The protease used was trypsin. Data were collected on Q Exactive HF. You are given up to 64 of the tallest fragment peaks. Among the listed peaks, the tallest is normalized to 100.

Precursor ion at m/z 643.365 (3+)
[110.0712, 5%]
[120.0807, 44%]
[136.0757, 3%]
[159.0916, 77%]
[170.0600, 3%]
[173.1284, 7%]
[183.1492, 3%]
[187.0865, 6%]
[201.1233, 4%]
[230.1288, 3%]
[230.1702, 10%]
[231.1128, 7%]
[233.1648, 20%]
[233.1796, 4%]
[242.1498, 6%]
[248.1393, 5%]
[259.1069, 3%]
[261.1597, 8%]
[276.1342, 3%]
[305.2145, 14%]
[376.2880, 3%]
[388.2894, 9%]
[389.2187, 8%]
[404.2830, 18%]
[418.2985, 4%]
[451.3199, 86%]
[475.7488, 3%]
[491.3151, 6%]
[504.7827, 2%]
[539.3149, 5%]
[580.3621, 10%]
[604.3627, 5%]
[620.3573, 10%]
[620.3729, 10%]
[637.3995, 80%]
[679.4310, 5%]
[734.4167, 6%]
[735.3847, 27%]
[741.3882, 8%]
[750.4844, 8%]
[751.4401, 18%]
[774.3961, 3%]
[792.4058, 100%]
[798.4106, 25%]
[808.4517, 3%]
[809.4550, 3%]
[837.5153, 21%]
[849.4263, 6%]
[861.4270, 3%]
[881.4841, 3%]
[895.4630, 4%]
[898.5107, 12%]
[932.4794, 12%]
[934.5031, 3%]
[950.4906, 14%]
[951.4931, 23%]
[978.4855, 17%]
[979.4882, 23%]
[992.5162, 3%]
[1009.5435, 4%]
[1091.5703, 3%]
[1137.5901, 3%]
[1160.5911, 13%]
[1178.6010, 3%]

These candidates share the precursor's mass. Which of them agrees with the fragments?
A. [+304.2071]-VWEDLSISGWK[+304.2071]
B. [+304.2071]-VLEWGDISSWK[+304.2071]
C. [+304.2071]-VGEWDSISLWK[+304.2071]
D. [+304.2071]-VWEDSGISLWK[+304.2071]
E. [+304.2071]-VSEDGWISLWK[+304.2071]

E: [+304.2071]-VSEDGWISLWK[+304.2071].

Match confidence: very high, 99%
Ion assignments: b(5) (792.4058), y(1) (451.3199), y(2) (637.3995), imm. W (159.0916), b(4) (735.3847), y(4) (837.5153), b(1) (404.2830), b(6) (978.4855), a(6) (950.4906), whole tag (305.2145), b(8)-H2O (1160.5911), y(2)-NH3 (620.3729), b(3) (620.3573), y(3) (750.4844), int(IS-CO) (173.1284), b(2) (491.3151), int(IS) (201.1233), b(7) (1091.5703), b(8) (1178.6010), a(1) (376.2880), b(5)-H2O (774.3961)